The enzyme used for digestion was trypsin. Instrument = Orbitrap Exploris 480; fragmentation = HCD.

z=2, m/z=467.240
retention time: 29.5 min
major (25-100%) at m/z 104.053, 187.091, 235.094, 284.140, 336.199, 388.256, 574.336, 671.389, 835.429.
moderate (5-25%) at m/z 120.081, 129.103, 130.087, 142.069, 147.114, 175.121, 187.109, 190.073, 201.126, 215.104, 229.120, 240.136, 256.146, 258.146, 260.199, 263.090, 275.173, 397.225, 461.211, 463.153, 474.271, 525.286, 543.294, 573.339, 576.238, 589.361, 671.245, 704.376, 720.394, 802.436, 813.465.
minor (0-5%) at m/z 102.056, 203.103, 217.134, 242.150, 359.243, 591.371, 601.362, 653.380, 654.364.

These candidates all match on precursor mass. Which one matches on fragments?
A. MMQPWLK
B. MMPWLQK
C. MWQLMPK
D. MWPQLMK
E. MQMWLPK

B = MMPWLQK.

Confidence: firm
What each peak is:
immonium M	104.053
y1-H2O	129.103
y1-NH3	130.087
y1	147.114
a2	235.094
internal LQ	242.150
internal PW-CO	256.146
y2-NH3	258.146
b2	263.090
y2	275.173
internal PW	284.140
y5^2	336.199
y3	388.256
internal PWL	397.225
internal PWLQ	525.286
y4	574.336
y5-NH3	654.364
y5	671.389
y6	802.436